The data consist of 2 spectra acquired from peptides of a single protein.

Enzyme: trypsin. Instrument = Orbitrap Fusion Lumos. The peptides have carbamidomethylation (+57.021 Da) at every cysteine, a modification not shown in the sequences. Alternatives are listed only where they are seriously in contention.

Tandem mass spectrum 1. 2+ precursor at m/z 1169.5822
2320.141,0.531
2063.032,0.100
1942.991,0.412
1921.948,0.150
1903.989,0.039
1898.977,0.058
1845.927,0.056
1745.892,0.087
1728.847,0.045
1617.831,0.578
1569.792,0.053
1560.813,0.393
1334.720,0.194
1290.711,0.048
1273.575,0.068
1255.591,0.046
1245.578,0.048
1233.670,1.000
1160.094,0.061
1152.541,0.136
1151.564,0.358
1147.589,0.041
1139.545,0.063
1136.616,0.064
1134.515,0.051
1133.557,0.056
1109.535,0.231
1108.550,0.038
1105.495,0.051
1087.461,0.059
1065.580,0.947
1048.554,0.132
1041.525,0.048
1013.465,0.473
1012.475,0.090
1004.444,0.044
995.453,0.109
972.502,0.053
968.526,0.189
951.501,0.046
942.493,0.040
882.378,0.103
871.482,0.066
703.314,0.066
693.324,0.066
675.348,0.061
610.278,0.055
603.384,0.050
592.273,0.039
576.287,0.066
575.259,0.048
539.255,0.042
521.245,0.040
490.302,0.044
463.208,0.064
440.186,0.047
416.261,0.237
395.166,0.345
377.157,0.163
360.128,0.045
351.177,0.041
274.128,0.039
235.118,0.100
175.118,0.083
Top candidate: EQHPTQGPETPAPPPVVICQR
Match probability: 0.99
Alternative assignments: none found
Ions assigned:
2320.141,0.531 = unassigned
2063.032,0.100 = y19-18
1942.991,0.412 = unassigned
1921.948,0.150 = unassigned
1903.989,0.039 = unassigned
1898.977,0.058 = unassigned
1845.927,0.056 = unassigned
1745.892,0.087 = y16
1728.847,0.045 = y16-17
1617.831,0.578 = y15
1569.792,0.053 = unassigned
1560.813,0.393 = y14
1334.720,0.194 = y12
1290.711,0.048 = unassigned
1273.575,0.068 = b12
1255.591,0.046 = unassigned
1245.578,0.048 = a12
1233.670,1.000 = y11
1160.094,0.061 = unassigned
1152.541,0.136 = unassigned
1151.564,0.358 = unassigned
1147.589,0.041 = unassigned
1139.545,0.063 = unassigned
1136.616,0.064 = y10
1134.515,0.051 = unassigned
1133.557,0.056 = unassigned
1109.535,0.231 = unassigned
1108.550,0.038 = unassigned
1105.495,0.051 = b10
1087.461,0.059 = b10-18
1065.580,0.947 = y9
1048.554,0.132 = y9-17
1041.525,0.048 = unassigned
1013.465,0.473 = unassigned
1012.475,0.090 = unassigned
1004.444,0.044 = b9
995.453,0.109 = unassigned
972.502,0.053 = y18(2+)
968.526,0.189 = y8
951.501,0.046 = y8-17
942.493,0.040 = unassigned
882.378,0.103 = unassigned
871.482,0.066 = y7
703.314,0.066 = b6-18
693.324,0.066 = unassigned
675.348,0.061 = y5
610.278,0.055 = internal PTQGPE
603.384,0.050 = internal PPPVVI
592.273,0.039 = unassigned
576.287,0.066 = y4
575.259,0.048 = b5-18
539.255,0.042 = unassigned
521.245,0.040 = unassigned
490.302,0.044 = internal PPPVV
463.208,0.064 = y3
440.186,0.047 = unassigned
416.261,0.237 = unassigned
395.166,0.345 = b3
377.157,0.163 = b3-18
360.128,0.045 = unassigned
351.177,0.041 = unassigned
274.128,0.039 = unassigned
235.118,0.100 = internal HP
175.118,0.083 = y1

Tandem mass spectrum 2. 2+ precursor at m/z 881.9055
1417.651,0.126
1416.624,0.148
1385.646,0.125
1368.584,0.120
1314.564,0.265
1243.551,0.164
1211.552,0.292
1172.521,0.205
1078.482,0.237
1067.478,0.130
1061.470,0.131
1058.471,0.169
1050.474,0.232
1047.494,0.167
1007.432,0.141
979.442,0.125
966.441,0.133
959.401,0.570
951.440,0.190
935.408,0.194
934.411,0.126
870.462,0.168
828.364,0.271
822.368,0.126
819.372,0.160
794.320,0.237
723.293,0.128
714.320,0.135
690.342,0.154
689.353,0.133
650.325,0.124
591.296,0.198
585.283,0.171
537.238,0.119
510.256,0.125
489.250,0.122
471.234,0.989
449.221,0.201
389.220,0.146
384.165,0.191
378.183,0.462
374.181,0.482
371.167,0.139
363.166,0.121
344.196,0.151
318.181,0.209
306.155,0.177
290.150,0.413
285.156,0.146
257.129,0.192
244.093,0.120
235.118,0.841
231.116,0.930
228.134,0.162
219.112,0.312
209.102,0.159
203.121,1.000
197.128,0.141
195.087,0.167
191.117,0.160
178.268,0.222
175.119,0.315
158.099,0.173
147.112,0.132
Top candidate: MVFAAANVMNENPHAF
Match probability: 0.99
Alternative assignments: none found
Ions assigned:
1417.651,0.126 = unassigned
1416.624,0.148 = unassigned
1385.646,0.125 = unassigned
1368.584,0.120 = y13-17
1314.564,0.265 = unassigned
1243.551,0.164 = y11
1211.552,0.292 = unassigned
1172.521,0.205 = y10
1078.482,0.237 = unassigned
1067.478,0.130 = unassigned
1061.470,0.131 = unassigned
1058.471,0.169 = y9
1050.474,0.232 = unassigned
1047.494,0.167 = unassigned
1007.432,0.141 = unassigned
979.442,0.125 = unassigned
966.441,0.133 = unassigned
959.401,0.570 = y8
951.440,0.190 = unassigned
935.408,0.194 = unassigned
934.411,0.126 = unassigned
870.462,0.168 = unassigned
828.364,0.271 = y7
822.368,0.126 = unassigned
819.372,0.160 = unassigned
794.320,0.237 = unassigned
723.293,0.128 = unassigned
714.320,0.135 = y6
690.342,0.154 = unassigned
689.353,0.133 = unassigned
650.325,0.124 = unassigned
591.296,0.198 = b6
585.283,0.171 = y5
537.238,0.119 = unassigned
510.256,0.125 = unassigned
489.250,0.122 = unassigned
471.234,0.989 = y4
449.221,0.201 = b4
389.220,0.146 = internal VFAA
384.165,0.191 = unassigned
378.183,0.462 = b3
374.181,0.482 = y3
371.167,0.139 = unassigned
363.166,0.121 = unassigned
344.196,0.151 = unassigned
318.181,0.209 = internal VFA
306.155,0.177 = internal PHA
290.150,0.413 = internal FAA
285.156,0.146 = internal ANV
257.129,0.192 = unassigned
244.093,0.120 = internal NE
235.118,0.841 = internal PH
231.116,0.930 = b2
228.134,0.162 = unassigned
219.112,0.312 = y2-18
209.102,0.159 = internal HA
203.121,1.000 = a2
197.128,0.141 = unassigned
195.087,0.167 = unassigned
191.117,0.160 = unassigned
178.268,0.222 = unassigned
175.119,0.315 = unassigned
158.099,0.173 = unassigned
147.112,0.132 = unassigned

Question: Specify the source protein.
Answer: Uncharacterized protein (g.15511, A0A1B6GPT9, Cuerna arida).

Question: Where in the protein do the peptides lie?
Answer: EQHPTQGPETPAPPPVVICQR (151-171), MVFAAANVMNENPHAF (207-222).

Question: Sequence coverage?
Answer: Covered residues: 37/222 (17%).